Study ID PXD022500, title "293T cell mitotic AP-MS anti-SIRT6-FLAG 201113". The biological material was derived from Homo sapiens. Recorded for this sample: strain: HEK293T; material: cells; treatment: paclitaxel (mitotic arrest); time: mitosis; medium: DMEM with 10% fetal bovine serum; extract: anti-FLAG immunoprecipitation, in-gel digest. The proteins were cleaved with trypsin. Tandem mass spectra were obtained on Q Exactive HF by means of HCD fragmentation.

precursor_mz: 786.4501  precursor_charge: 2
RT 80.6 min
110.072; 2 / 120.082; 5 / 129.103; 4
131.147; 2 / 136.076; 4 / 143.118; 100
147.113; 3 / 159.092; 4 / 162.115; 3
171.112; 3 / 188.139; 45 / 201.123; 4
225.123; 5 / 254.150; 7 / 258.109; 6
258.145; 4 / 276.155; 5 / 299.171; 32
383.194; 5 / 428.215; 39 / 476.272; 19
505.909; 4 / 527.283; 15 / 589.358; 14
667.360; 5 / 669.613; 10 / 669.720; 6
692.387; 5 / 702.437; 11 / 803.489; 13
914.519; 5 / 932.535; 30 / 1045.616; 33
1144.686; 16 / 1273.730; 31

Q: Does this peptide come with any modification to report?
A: Yes, the peptide bears carbamidomethylation on the N-terminus.

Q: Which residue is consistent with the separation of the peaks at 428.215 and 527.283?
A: The observed gap, 99.068, agrees with the residue mass of valine (V), 99.068.

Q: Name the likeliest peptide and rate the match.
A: [+57.0215]-LQEVIETLLSLEK
Confidence: fairly high

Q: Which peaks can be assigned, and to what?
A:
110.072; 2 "unassigned" / 120.082; 5 "unassigned" / 129.103; 4 "y1-H2O"
131.147; 2 "unassigned" / 136.076; 4 "unassigned" / 143.118; 100 "a1"
147.113; 3 "y1" / 159.092; 4 "unassigned" / 162.115; 3 "unassigned"
171.112; 3 "b1" / 188.139; 45 "unassigned" / 201.123; 4 "int(LS)"
225.123; 5 "unassigned" / 254.150; 7 "unassigned" / 258.109; 6 "int(QE)"
258.145; 4 "y2-H2O" / 276.155; 5 "y2" / 299.171; 32 "b2"
383.194; 5 "unassigned" / 428.215; 39 "b3" / 476.272; 19 "y4"
505.909; 4 "unassigned" / 527.283; 15 "b4" / 589.358; 14 "y5"
667.360; 5 "unassigned" / 669.613; 10 "unassigned" / 669.720; 6 "unassigned"
692.387; 5 "y12-H2O++" / 702.437; 11 "y6" / 803.489; 13 "y7"
914.519; 5 "y8-H2O" / 932.535; 30 "y8" / 1045.616; 33 "y9"
1144.686; 16 "y10" / 1273.730; 31 "y11"